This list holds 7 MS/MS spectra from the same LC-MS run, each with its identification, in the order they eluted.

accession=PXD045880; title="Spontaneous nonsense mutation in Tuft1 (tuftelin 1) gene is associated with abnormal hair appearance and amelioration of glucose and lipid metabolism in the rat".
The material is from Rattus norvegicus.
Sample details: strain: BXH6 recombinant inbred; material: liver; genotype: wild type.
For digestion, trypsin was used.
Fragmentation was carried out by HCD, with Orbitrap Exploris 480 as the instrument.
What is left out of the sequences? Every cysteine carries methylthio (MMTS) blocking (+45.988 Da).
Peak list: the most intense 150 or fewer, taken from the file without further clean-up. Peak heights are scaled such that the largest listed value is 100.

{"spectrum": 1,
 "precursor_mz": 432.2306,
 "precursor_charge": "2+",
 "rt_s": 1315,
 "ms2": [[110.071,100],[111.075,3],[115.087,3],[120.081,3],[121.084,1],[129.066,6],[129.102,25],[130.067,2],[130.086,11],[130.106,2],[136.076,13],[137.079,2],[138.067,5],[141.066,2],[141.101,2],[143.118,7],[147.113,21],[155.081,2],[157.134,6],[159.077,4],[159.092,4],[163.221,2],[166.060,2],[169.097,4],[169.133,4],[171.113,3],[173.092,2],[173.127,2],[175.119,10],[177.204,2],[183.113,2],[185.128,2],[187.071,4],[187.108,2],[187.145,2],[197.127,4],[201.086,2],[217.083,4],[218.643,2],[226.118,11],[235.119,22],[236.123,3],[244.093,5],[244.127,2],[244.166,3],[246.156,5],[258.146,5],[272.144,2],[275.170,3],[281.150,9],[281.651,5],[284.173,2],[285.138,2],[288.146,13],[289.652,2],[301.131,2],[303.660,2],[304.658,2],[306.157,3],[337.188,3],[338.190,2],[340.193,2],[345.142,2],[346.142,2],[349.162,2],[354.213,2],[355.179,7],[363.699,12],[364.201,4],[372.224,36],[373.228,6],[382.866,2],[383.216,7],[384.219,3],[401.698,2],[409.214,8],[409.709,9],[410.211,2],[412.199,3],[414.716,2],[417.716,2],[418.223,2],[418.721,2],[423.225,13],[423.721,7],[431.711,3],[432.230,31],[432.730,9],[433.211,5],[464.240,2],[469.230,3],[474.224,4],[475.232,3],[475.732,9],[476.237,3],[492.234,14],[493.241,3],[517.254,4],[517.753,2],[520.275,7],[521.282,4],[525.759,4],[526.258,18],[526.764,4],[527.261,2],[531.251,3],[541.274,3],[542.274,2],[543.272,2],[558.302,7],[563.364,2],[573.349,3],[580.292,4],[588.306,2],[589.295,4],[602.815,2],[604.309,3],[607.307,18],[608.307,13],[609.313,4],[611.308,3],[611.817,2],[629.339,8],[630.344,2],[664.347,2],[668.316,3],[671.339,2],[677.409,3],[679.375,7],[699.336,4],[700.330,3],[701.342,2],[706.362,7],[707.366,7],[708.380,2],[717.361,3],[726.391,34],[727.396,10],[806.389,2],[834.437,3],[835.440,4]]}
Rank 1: HPAWPQK, probability 0.99
Modifications: none
Elemental formula: C41H58N12O9
Explained intensity: 55%
Peaks accounted for: 110.071 immonium H, 111.075 immonium H 13C, 129.102 y1-H2O, 130.086 y1-NH3, 130.106 y1-H2O 13C, 141.101 internal PA-CO, 147.113 y1, 159.092 immonium W, 169.097 internal PA, 226.118 internal PQ, 235.119 b2, 236.123 b2 13C, 258.146 y2-NH3, 275.170 y2, 288.146 b3-H2O, 306.157 b3, 354.213 y3-H2O, 355.179 internal PAW, 363.699 y6^2+, 364.201 y6^2+ 13C, 372.224 y3, 373.228 y3 13C, 412.199 internal WPQ, 423.225 p-H2O^2+, 423.721 p-NH3^2+, 432.230 p^2+, 432.730 p^2+ 13C, 464.240 a4, 474.224 b4-H2O, 492.234 b4, 493.241 b4 13C, 541.274 y4-NH3, 542.274 y4-NH3 13C, 558.302 y4, 589.295 b5, 629.339 y5, 630.344 y5 13C, 699.336 b6-H2O, 726.391 y6, 727.396 y6 13C
Probable second peptide in the scan: AGLTDQVSHHAR (3+, m/z 431.22): 129.066 b2, 175.119 y1, 246.156 y2, 383.216 y3, 520.275 y4, 607.307 y5, 834.437 y7

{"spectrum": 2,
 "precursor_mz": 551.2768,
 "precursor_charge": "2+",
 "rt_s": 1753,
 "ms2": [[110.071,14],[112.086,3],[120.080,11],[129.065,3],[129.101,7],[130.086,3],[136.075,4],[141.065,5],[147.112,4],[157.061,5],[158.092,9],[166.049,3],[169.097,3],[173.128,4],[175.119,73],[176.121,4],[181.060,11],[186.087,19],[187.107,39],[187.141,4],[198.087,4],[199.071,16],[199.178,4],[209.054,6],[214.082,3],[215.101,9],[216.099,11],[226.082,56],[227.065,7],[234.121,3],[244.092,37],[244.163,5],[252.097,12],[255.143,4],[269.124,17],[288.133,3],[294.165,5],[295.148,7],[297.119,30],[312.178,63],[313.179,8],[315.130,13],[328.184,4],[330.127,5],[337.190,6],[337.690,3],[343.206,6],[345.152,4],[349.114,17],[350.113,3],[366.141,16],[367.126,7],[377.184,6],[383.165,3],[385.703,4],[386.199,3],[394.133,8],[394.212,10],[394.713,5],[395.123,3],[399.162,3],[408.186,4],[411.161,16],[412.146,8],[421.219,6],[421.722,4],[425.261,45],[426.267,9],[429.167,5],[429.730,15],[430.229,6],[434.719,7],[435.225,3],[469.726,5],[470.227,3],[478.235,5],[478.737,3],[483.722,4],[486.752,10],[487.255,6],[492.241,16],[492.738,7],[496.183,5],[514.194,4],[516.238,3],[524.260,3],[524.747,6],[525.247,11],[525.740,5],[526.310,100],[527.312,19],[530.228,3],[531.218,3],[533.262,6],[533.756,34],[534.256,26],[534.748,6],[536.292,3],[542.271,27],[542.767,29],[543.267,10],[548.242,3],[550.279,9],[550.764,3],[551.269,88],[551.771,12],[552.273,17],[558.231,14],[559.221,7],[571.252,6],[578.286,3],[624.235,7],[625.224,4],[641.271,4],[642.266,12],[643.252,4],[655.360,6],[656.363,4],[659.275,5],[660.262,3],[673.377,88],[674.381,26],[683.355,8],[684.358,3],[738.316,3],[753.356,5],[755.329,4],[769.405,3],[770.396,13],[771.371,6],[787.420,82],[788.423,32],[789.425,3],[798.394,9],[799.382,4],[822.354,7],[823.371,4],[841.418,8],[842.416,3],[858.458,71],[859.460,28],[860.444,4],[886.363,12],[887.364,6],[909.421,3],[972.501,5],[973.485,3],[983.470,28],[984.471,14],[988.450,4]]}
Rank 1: ENANFTIHR, probability 0.99
Modifications: none
Elemental formula: C47H72N16O15
Explained intensity: 60%
Peaks accounted for: 110.071 immonium H, 112.086 immonium R-NH3, 120.080 immonium F, 158.092 y1-NH3, 175.119 y1, 176.121 y1 13C, 186.087 internal NA, 216.099 a2, 226.082 b2-H2O, 227.065 b2-NH3, 244.092 b2, 255.143 y4-NH3^2+, 294.165 y2-H2O, 295.148 y2-NH3, 297.119 b3-H2O, 312.178 y2, 313.179 y2 13C, 315.130 b3, 328.184 y5-H2O^2+, 337.190 y5^2+, 337.690 y5^2+ 13C, 385.703 y6-NH3^2+, 394.212 y6^2+, 394.713 y6^2+ 13C, 411.161 b4-H2O, 412.146 b4-NH3, 421.219 y7-NH3^2+, 421.722 y7-NH3^2+ 13C, 425.261 y3, 426.267 y3 13C, 429.730 y7^2+, 430.229 y7^2+ 13C, 478.235 y8-NH3^2+, 478.737 y8-NH3^2+ 13C, 486.752 y8^2+, 487.255 y8^2+ 13C, 526.310 y4, 527.312 y4 13C, 542.271 p-H2O^2+, 542.767 p-NH3^2+, 543.267 p-NH3^2+ 13C, 558.231 b5-H2O, 655.360 y5-H2O, 656.363 y5-H2O 13C, 659.275 b6-H2O, 660.262 b6-NH3, 673.377 y5, 674.381 y5 13C, 769.405 y6-H2O, 770.396 y6-NH3, 787.420 y6, 788.423 y6 13C, 789.425 y6 13C2, 858.458 y7, 859.460 y7 13C, 909.421 b8-H2O, 972.501 y8

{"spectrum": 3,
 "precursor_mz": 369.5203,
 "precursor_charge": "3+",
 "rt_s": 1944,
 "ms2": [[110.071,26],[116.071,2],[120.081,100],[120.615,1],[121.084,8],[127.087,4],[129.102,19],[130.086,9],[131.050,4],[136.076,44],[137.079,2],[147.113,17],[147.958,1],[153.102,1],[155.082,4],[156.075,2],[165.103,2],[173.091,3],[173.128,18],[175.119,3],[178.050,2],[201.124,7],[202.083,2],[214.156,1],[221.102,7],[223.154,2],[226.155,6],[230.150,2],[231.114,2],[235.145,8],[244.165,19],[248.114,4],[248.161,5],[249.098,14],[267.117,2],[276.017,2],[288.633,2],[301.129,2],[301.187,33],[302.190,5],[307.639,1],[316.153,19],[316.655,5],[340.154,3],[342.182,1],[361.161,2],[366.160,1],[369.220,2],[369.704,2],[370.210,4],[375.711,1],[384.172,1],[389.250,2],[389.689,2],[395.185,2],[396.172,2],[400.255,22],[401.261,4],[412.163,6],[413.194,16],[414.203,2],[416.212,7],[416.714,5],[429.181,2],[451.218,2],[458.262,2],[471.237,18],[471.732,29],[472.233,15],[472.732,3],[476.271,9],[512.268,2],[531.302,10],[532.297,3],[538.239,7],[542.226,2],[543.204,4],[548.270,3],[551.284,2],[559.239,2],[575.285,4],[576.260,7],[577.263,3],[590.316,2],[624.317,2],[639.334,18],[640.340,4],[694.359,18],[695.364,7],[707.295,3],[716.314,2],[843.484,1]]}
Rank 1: FQHYMVGPK, probability 0.99
Modifications: none
Elemental formula: C52H75N13O12S
Explained intensity: 64%
Species: Rattus norvegicus
Peaks accounted for: 110.071 immonium H, 120.081 immonium F, 121.084 immonium F 13C, 127.087 internal GP-CO, 129.102 y1-H2O, 130.086 y1-NH3, 136.076 immonium Y, 137.079 immonium Y 13C, 147.113 y1, 155.082 internal GP, 226.155 y2-H2O, 231.114 internal MV, 244.165 y2, 288.633 b4^2+, 301.129 internal HY, 301.187 y3, 302.190 y3 13C, 395.185 b3-H2O, 400.255 y4, 401.261 y4 13C, 413.194 b3, 416.212 y7^2+, 416.714 y7^2+ 13C, 471.732 y8-NH3^2+, 472.233 y8-NH3^2+ 13C, 472.732 y8-NH3^2+ 13C2, 576.260 b4, 577.263 b4 13C, 694.359 y6, 695.364 y6 13C, 707.295 b5

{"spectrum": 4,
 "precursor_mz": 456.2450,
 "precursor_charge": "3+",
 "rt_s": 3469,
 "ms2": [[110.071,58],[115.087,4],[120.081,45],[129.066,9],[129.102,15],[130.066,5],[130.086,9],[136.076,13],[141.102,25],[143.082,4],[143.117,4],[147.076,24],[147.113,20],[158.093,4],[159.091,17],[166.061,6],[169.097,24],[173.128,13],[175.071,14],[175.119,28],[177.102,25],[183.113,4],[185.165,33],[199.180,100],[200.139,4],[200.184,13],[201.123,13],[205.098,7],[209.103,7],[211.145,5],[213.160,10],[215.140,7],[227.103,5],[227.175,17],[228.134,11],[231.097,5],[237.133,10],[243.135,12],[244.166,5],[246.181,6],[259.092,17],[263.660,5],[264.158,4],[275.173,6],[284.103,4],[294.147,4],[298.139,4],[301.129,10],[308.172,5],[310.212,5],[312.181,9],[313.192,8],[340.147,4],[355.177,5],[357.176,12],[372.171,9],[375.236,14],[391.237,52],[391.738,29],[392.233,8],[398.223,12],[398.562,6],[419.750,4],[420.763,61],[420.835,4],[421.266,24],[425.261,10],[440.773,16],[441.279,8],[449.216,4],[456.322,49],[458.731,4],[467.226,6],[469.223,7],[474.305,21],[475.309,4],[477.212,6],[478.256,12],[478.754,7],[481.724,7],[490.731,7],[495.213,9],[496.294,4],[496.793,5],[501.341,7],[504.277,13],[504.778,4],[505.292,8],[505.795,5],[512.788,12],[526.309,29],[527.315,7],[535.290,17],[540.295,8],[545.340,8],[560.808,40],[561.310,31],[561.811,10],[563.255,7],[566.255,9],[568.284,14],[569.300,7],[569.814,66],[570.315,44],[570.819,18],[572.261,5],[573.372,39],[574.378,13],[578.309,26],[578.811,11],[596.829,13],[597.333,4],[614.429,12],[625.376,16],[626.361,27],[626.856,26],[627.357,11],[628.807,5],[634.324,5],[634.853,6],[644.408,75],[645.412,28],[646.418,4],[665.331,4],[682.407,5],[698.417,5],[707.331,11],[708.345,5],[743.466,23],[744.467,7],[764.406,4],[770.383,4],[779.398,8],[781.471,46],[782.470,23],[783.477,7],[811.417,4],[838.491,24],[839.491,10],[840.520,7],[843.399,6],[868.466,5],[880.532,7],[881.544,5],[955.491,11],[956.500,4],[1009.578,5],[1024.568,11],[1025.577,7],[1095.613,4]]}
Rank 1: SSPAWGGVVTLHR, probability 0.99
Modifications: none
Elemental formula: C61H95N19O17
Explained intensity: 26%
Species: Rattus norvegicus
Peaks accounted for: 110.071 immonium H, 147.076 a2, 158.093 y1-NH3, 159.091 immonium W, 175.071 b2, 175.119 y1, 263.660 y4^2+, 301.129 internal WGG, 312.181 y2, 313.192 y5^2+, 355.177 internal PAW, 391.237 y7^2+, 391.738 y7^2+ 13C, 398.223 y11^3+, 398.562 y11^3+ 13C, 419.750 y8^2+, 425.261 y3, 504.277 y9-NH3^2+, 504.778 y9-NH3^2+ 13C, 512.788 y9^2+, 526.309 y4, 527.315 y4 13C, 568.284 internal PAWGGV, 596.829 y11^2+, 597.333 y11^2+ 13C, 625.376 y5, 781.471 y7, 782.470 y7 13C, 783.477 y7 13C2, 838.491 y8, 839.491 y8 13C, 1024.568 y9, 1025.577 y9 13C, 1095.613 y10
Probable second peptide in the scan: LIEEVHAVVTVR (3+, m/z 455.60): 227.175 b2, 375.236 y3, 474.305 y4, 573.372 y5, 644.408 y6, 880.532 y8, 1009.578 y9

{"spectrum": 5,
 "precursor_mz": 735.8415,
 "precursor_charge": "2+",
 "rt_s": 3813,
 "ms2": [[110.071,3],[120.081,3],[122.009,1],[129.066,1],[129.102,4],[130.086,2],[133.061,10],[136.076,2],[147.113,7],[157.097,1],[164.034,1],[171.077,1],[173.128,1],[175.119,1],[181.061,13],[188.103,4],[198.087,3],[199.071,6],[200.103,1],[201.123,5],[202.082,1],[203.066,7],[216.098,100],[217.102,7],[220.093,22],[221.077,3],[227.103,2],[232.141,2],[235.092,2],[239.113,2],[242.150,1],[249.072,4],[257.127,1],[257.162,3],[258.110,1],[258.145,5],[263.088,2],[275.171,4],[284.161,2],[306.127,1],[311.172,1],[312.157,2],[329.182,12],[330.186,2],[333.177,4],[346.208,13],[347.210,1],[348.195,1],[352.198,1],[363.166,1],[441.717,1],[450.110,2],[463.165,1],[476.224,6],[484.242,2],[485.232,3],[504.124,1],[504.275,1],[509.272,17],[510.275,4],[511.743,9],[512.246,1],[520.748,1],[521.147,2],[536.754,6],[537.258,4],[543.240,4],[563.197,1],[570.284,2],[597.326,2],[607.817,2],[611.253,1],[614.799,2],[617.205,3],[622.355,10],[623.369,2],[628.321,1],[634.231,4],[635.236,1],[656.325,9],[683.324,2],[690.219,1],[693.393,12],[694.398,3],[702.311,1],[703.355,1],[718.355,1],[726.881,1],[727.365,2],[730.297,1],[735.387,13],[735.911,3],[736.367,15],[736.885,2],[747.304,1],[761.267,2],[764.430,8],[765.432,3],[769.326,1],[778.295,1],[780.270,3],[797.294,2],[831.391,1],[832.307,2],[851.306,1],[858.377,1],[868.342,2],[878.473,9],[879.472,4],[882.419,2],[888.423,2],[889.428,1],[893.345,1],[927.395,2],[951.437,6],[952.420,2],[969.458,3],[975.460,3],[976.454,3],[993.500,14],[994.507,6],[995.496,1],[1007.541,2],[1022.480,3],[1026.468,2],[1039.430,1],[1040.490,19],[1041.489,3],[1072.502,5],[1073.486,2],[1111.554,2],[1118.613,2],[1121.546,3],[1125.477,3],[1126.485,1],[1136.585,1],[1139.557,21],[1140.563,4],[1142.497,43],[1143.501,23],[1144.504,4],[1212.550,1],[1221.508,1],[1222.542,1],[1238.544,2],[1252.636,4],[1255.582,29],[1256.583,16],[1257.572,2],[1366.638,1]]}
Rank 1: SQICDNAALYAQK, probability 0.99
Modifications: only the fixed ones
Elemental formula: C61H99N17O21S2
Explained intensity: 55%
Species: Rattus norvegicus
Peaks accounted for: 129.102 y1-H2O, 130.086 y1-NH3, 136.076 immonium Y, 147.113 y1, 188.103 a2, 198.087 b2-H2O, 199.071 b2-NH3, 200.103 internal AQ, 216.098 b2, 217.102 b2 13C, 235.092 internal IC-CO, 242.150 internal QI, 257.162 y2-H2O, 258.145 y2-NH3, 263.088 internal IC, 275.171 y2, 311.172 b3-H2O, 312.157 b3-NH3, 329.182 b3, 330.186 b3 13C, 346.208 y3, 347.210 y3 13C, 363.166 internal YAQ, 450.110 internal CDNA, 509.272 y4, 510.275 y4 13C, 622.355 y5, 683.324 y12-H2O^2+, 690.219 b6-NH3, 693.393 y6, 694.398 y6 13C, 764.430 y7, 765.432 y7 13C, 878.473 y8, 879.472 y8 13C, 993.500 y9, 994.507 y9 13C, 1125.477 b10, 1126.485 b10 13C, 1142.497 y10, 1143.501 y10 13C, 1144.504 y10 13C2, 1238.544 y11-NH3, 1255.582 y11, 1256.583 y11 13C

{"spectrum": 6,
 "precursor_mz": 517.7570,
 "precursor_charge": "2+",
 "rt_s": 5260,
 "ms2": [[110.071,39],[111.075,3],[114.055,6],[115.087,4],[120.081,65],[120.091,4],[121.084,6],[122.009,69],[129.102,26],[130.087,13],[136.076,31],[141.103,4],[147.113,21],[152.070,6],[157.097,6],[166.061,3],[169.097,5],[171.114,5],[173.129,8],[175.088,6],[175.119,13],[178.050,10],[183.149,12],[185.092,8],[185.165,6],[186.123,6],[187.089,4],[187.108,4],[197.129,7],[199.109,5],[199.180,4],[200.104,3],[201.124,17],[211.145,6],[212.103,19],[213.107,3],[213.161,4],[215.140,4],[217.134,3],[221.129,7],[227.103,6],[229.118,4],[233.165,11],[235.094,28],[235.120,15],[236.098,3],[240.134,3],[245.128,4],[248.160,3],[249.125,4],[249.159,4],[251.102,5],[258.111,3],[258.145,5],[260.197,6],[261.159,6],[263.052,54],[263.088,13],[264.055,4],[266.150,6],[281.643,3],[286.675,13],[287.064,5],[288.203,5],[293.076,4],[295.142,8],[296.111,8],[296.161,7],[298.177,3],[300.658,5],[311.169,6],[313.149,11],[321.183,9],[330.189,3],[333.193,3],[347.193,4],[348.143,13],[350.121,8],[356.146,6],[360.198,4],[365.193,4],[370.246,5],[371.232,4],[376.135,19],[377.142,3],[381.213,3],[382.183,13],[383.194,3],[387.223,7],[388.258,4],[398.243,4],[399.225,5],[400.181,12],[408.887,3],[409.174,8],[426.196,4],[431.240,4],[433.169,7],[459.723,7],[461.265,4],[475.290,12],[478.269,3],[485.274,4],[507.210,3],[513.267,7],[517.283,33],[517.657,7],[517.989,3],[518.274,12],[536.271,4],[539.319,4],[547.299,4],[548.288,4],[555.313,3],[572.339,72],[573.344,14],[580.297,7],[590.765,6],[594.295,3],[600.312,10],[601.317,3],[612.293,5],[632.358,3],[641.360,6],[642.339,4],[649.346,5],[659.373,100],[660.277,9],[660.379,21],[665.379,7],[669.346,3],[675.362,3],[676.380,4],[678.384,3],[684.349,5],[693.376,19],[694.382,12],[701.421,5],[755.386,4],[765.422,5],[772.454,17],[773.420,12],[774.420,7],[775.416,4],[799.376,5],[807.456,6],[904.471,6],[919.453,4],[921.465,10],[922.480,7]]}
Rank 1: (ac)-ACLSPSQLK, probability 0.99
Modifications: acetylation on the N-terminus
Elemental formula: C43H75N11O14S2
Explained intensity: 35%
Species: Rattus norvegicus
Peaks accounted for: 114.055 b1, 129.102 y1-H2O, 130.087 y1-NH3, 147.113 y1, 260.197 y2, 263.052 b2, 264.055 b2 13C, 286.675 y5^2+, 295.142 internal PSQ-H2O, 298.177 internal LSP, 313.149 internal PSQ, 321.183 y6-H2O^2+, 330.189 y6^2+, 348.143 a3, 350.121 internal CLS, 370.246 y3-H2O, 371.232 y3-NH3, 376.135 b3, 388.258 y3, 400.181 internal SPSQ, 475.290 y4, 555.313 y5-NH3, 572.339 y5, 573.344 y5 13C, 641.360 y6-H2O, 642.339 y6-NH3, 659.373 y6, 660.379 y6 13C, 772.454 y7, 921.465 y8

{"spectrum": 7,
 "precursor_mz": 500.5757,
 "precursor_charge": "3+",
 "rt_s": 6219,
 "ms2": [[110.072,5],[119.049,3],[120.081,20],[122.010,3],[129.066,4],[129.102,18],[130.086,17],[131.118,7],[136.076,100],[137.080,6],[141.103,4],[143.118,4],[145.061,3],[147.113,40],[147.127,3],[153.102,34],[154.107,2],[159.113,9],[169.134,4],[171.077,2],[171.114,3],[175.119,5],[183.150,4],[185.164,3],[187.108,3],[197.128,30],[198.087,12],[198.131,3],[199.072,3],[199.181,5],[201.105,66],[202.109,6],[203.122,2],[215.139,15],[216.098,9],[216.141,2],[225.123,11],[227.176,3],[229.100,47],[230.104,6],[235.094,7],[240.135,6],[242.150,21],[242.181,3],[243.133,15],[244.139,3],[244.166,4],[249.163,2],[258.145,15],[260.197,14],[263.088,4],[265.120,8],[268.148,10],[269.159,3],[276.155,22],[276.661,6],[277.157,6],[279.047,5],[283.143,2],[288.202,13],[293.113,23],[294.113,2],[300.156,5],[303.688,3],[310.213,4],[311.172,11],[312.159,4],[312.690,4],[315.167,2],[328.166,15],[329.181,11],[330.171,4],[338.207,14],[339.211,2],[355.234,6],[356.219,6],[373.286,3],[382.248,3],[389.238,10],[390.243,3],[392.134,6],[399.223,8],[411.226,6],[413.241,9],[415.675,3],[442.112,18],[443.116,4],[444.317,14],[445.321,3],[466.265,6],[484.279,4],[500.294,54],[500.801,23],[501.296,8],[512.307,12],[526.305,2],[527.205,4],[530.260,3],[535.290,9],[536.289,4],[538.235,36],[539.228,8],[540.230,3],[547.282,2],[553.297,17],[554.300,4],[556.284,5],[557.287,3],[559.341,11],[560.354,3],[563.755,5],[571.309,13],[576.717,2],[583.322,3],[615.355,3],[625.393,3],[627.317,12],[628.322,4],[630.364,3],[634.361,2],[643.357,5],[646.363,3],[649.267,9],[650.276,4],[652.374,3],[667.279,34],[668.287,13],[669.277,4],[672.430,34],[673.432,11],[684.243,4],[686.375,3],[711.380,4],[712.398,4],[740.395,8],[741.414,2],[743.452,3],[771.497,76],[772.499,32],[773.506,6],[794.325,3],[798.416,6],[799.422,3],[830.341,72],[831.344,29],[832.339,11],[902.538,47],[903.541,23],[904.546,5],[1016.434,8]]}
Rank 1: EILQSVYECIEK, probability 0.99
Modifications: only the fixed ones
Elemental formula: C65H106N14O22S2
Explained intensity: 38%
Species: Rattus norvegicus
Peaks accounted for: 129.102 y1-H2O, 130.086 y1-NH3, 136.076 immonium Y, 137.080 immonium Y 13C, 147.113 y1, 215.139 a2, 216.141 a2 13C, 225.123 b2-H2O, 243.133 b2, 258.145 y2-H2O, 276.155 y2, 277.157 y2 13C, 311.172 internal LQS-H2O, 315.167 internal QSV, 329.181 internal LQS, 338.207 b3-H2O, 339.211 b3-H2O 13C, 355.234 internal ILQ, 356.219 b3, 389.238 y3, 390.243 y3 13C, 392.134 internal ECI, 415.675 y6^2+, 442.112 internal YEC, 443.116 internal YEC 13C, 466.265 b4-H2O, 484.279 b4, 538.235 y4, 553.297 b5-H2O, 554.300 b5-H2O 13C, 563.755 y9-H2O^2+, 571.309 b5, 649.267 y5-H2O, 650.276 y5-H2O 13C, 652.374 b6-H2O, 667.279 y5, 668.287 y5 13C, 830.341 y6, 831.344 y6 13C, 832.339 y6 13C2, 1016.434 y8